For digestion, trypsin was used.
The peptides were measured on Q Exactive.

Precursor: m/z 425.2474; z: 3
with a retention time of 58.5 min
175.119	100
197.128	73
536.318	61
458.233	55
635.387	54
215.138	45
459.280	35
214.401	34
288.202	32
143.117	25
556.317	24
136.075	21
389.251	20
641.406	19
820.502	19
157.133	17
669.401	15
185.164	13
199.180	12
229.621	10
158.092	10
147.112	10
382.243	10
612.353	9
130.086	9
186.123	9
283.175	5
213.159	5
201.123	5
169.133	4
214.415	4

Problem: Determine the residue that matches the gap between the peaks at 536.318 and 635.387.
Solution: A difference of 99.069 is observed; it matches valine (V), residue mass 99.068.

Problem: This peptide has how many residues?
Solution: Length: 11 residues.

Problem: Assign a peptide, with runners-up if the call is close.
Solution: EINPGKVFTLR
Certainty: 0.99

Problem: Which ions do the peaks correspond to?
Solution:
- 175.119: y1
- 536.318: y4
- 635.387: y5
- 215.138: a2
- 459.280: y8 2+
- 288.202: y2
- 389.251: y3
- 820.502: y7
- 158.092: y1-NH3
- 382.243: y6 2+
- 186.123: y3-H2O 2+
- 283.175: PGK internal

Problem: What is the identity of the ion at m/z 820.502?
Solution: It is y7 at m/z 820.502: the last 7 residues (GKVFTLR), charge 1+.

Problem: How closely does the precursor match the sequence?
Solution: The mass error is +1.1 ppm, as the calculated m/z is 425.2470.

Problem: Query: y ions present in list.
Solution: y1, y2, y3, y4, y5, y6, y7 and y8.

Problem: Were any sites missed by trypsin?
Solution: 1 (after K6).